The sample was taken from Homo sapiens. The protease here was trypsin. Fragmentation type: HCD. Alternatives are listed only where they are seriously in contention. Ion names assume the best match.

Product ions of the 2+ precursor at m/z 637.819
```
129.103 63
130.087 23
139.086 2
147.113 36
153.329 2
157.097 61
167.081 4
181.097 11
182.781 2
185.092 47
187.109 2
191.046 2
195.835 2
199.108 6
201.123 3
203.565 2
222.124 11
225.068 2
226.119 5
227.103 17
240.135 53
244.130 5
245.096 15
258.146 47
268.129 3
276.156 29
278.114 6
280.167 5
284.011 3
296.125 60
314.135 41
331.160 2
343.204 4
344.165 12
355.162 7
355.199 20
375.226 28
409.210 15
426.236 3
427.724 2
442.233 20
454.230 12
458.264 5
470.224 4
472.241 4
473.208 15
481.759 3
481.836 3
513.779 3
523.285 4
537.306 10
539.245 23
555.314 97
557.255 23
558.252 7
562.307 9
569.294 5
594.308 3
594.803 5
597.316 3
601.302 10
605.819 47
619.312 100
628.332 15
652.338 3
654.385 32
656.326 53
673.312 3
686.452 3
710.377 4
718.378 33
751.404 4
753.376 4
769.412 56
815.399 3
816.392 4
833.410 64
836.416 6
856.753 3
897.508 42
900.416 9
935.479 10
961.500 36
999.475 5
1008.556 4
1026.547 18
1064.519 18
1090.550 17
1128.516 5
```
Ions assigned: y1 147.11 | y2 276.16 | y3 375.23 | y5 619.31 | y6 718.38 | y7 833.41 | y8 961.50 | y9 1090.55 | y10^2+ 594.31 | b2 185.09 | b3 314.14 | b4 442.23 | b5 557.26 | b6 656.33 | b7 753.38 | b8 900.42 | b9 999.48 | b10 1128.52 | y1-H2O 129.10 | y1-NH3 130.09 | y2-H2O 258.15 | y4-CH4SO 458.26 | y5-CH4SO 555.31 | y5-H2O 601.30 | y6-CH4SO 654.39 | y7-CH4SO 769.41 | y7-H2O 815.40 | y7-NH3 816.39 | y8-CH4SO 897.51 | y8-H2O^2+ 472.24 | y9-CH4SO 1026.55 | y10-CH4SO^2+ 562.31 | b2-H2O 167.08 | b3-H2O 296.13 | b5-H2O 539.25 | b8-CH4SO 836.42 | b9-CH4SO 935.48 | a2 157.10 | a6 628.33 | p-CH4SO^2+ 605.82 | internal PE-CO 199.11 | internal PE 227.10 | internal KD 244.13 | internal PM(+15.99) 245.10 | internal VPM(+15.99) 344.17 | internal PEK 355.20 | internal PEKD 470.22 | internal PM(+15.99)VE 473.21 | internal PEKDV 569.29
Top hit: SPEKDVPM(+15.99)VEK
Confidence in the match: 0.99
Alternatives: none
Modifications: oxidation on M8 | Monoisotopic mass: 1273.6224 Da | Share of listed intensity explained: 84% | Protein's organism: Homo sapiens | Stretches of unproven order: none